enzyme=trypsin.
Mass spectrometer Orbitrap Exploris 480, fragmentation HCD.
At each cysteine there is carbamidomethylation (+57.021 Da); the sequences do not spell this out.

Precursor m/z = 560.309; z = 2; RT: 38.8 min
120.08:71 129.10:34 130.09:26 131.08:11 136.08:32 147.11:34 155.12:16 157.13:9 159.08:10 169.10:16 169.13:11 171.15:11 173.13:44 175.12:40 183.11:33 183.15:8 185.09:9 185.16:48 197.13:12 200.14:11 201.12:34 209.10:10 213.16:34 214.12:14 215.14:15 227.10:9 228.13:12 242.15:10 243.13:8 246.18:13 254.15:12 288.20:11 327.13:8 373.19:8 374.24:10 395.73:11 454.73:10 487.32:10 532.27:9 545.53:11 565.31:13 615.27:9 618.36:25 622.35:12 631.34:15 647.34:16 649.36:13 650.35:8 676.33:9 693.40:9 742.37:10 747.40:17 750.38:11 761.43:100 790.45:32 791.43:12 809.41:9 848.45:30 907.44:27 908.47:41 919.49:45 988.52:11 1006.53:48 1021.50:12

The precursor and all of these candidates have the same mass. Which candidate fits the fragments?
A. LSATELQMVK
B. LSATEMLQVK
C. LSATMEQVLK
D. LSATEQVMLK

Candidate B, LSATEMLQVK.

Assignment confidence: almost certain
What each peak is: 147.11 (y1) | 246.18 (y2) | 374.24 (y3) | 487.32 (y4) | 618.36 (y5) | 747.40 (y6) | 848.45 (y7) | 919.49 (y8) | 1006.53 (y9) | 201.12 (b2) | 129.10 (y1-H2O) | 130.09 (y1-NH3) | 988.52 (y9-H2O) | 183.11 (b2-H2O) | 254.15 (b3-H2O) | 615.27 (b6-H2O) | 173.13 (a2) | 373.19 (internal MLQ)